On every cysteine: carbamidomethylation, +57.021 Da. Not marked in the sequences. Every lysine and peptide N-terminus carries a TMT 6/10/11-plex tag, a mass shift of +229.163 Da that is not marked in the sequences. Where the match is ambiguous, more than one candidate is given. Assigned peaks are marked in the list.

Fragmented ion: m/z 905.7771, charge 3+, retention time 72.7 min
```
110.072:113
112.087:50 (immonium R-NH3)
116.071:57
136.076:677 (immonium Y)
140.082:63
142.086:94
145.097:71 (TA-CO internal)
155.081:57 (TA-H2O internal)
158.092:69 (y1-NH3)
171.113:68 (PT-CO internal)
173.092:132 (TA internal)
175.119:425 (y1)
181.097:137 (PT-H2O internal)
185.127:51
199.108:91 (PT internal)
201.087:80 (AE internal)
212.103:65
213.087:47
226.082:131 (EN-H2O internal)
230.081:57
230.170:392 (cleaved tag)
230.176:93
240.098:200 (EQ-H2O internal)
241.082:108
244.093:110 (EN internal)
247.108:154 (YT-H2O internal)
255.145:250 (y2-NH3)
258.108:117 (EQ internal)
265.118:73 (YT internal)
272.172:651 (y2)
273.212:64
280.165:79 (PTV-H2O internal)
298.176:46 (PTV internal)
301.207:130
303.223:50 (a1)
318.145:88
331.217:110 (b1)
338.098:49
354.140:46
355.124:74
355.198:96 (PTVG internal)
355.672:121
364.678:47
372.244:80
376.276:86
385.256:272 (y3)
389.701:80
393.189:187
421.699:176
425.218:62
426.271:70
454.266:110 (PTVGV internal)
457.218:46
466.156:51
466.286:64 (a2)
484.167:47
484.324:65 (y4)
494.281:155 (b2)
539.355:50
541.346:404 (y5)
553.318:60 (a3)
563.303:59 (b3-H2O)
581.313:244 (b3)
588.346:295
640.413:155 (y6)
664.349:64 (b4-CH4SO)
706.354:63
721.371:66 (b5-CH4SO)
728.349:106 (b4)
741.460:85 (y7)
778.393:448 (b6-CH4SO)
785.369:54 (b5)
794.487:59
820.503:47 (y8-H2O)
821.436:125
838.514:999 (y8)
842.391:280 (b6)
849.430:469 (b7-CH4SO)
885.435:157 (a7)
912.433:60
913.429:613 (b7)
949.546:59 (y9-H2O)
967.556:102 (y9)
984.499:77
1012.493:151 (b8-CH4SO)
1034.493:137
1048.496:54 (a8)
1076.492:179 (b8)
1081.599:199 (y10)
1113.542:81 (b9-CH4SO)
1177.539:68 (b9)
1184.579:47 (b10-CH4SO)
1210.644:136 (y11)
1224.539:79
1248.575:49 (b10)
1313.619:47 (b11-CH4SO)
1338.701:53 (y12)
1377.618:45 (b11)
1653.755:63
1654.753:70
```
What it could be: {"TYSM[Oxidation]GGAYTAEQENEPTVGVIPR": "99%"}
Calculated mass: 2714.3061 Da
Precursor error: +1.3 ppm
Cleavages seen: 22 of 22
Protein match: Chromosome-associated kinesin KIF4A (KIF4A, O95239)
Precursor neutral mass: 2714.309 Da
Residues the ladder does not order: none

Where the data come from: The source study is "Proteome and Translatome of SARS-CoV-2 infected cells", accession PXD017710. Taxonomy: Homo sapiens. Recorded for this sample: run type: fraction series; material: cells; fraction: 2. The proteins underwent trypsin digestion. The mass spectrometer used was Q Exactive HF, with HCD as the fragmentation method.